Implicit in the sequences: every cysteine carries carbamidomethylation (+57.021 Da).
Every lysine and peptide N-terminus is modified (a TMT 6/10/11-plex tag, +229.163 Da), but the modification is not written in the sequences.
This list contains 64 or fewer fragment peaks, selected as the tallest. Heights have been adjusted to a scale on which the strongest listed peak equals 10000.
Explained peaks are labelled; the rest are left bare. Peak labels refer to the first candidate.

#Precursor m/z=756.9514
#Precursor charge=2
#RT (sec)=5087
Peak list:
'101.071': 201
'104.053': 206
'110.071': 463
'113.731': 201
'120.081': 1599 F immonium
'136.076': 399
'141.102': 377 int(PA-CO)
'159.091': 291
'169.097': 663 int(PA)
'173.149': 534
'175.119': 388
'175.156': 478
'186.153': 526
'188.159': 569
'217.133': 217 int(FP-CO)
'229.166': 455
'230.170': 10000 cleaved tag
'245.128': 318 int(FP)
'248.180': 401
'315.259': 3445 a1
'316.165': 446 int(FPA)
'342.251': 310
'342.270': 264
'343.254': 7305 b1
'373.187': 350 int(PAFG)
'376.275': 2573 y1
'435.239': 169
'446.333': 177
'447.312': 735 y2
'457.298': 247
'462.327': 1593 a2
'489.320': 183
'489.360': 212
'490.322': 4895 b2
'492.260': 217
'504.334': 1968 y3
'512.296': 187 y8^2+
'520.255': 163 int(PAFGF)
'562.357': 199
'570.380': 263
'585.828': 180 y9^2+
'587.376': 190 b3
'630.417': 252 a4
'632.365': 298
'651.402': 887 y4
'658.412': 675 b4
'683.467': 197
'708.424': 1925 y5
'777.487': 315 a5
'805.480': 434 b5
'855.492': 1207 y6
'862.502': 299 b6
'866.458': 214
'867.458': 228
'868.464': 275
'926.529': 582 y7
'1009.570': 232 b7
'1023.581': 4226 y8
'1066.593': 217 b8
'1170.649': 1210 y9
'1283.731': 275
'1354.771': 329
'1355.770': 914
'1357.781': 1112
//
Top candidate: LFPAFGFGAK [near certain]
Modified residues: only the fixed ones
Theoretical neutral mass: 1511.8906 Da
Precursor mass error: -1.6 ppm
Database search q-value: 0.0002
Protein match: Copine-3 (CPNE1, A0A669BJ73)
Position in protein: 352-361
Organism: Oreochromis niloticus
Precursor neutral mass: 1511.888 Da
Stretches of unproven order: none

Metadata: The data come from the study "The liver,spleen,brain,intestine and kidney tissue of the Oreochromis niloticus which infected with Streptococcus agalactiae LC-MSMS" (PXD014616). The specimen is from Oreochromis niloticus niloticus. Experimental condition: fraction: 10. For digestion, trypsin was used. Mass spectrometer Q Exactive, fragmentation HCD.